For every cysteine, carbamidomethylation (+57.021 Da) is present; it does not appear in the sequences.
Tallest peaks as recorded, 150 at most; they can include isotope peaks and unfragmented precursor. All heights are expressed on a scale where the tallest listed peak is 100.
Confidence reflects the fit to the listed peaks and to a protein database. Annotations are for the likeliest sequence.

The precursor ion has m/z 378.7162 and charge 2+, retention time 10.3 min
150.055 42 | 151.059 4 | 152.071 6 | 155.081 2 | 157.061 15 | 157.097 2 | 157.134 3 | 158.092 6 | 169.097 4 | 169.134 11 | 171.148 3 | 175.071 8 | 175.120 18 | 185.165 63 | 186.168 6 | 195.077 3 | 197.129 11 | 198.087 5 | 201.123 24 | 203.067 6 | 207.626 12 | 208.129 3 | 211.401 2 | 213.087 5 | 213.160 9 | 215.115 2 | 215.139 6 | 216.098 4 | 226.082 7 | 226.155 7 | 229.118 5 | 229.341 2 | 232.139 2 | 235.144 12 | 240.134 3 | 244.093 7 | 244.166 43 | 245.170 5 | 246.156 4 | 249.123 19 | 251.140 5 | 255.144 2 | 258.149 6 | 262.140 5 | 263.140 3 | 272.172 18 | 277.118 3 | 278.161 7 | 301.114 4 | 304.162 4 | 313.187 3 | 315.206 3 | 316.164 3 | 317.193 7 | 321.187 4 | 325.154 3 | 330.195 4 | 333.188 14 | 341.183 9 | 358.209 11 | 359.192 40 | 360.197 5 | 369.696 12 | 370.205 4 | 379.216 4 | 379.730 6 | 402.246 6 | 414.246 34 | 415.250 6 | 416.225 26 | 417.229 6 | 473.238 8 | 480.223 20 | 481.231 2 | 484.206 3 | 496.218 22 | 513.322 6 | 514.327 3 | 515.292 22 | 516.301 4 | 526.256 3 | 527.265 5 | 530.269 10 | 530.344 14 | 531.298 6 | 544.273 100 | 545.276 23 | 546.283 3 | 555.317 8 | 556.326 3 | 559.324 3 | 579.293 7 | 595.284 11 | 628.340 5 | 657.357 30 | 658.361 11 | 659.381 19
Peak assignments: y_5+ = 544.273 | a_2+ = 185.165 | y_2+ = 244.166 | y_6+ = 657.357 | y_5+ 13C = 545.276 | y_6+ 13C = 658.361 | y_3+ = 358.209 | y_3-NH3+ = 341.183 | b_2+ = 213.160 | y_4+ = 473.238 | y_2-H2O+ = 226.155 | a_2+ 13C = 186.168 | y_2+ 13C = 245.170 | ADN internal = 301.114 | prec-NH3++ = 370.205 | y_5+ 13C2 = 546.283
Rank 1: VIADNPK
Estimated probability: 98%
Mods: none
Formula: C33H57N9O11
Monoisotopic mass: 755.4178 Da
Precursor mass error: +0.1 ppm
Observed mass: 755.418 Da
Stretches of unproven order: P6-K7

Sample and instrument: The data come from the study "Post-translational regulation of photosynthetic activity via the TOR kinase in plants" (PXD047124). Sample: Nicotiana benthamiana. Recorded for this sample: material: leaf; treatment: biotin labelling; time: 2 h; extract: streptavidin enrichment of biotinylated proteins. The protease used was trypsin. The fragmentation method was HCD, and the measurements were made on Q Exactive.